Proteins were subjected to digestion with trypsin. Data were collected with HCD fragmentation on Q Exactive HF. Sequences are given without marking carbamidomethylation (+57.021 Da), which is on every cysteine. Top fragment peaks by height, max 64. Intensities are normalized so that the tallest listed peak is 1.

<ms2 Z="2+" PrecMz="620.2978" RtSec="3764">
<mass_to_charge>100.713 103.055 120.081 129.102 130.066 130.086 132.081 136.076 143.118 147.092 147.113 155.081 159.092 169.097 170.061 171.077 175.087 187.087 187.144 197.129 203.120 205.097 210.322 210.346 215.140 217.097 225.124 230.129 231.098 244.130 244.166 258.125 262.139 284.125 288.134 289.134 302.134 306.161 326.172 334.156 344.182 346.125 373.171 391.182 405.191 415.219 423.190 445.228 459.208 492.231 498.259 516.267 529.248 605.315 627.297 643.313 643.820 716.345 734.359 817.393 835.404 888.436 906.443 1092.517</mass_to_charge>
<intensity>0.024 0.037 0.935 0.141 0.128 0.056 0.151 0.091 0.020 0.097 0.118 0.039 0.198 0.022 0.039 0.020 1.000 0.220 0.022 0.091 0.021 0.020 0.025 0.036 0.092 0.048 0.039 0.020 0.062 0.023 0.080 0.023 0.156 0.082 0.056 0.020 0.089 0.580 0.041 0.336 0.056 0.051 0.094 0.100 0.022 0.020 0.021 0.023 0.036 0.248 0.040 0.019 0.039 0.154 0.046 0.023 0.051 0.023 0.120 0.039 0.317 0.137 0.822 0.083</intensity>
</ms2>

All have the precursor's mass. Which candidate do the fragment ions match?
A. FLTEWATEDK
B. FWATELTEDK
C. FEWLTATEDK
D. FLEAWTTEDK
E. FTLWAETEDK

The answer is B.

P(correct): 99%
Peak assignments: 120.081 immonium F; 129.102 y1-H2O; 130.086 y1-NH3; 147.113 y1; 159.092 immonium W; 187.144 internal-LT-CO; 197.129 internal-LT-H2O; 215.140 internal-LT; 230.129 internal-WA-CO; 231.098 internal-TE; 244.130 y2-H2O; 258.125 internal-WA; 262.139 y2; 284.125 internal-ATE-H2O; 302.134 internal-ATE; 306.161 a2; 326.172 internal-TEL-H2O; 334.156 b2; 344.182 internal-TEL; 346.125 internal-TED; 373.171 y3-H2O; 391.182 y3; 405.191 b3; 415.219 internal-ATEL; 445.228 internal-TELT; 459.208 internal-LTED; 492.231 y4; 605.315 y5; 716.345 y6-H2O; 734.359 y6; 817.393 y7-H2O; 835.404 y7; 888.436 y8-H2O; 906.443 y8; 1092.517 y9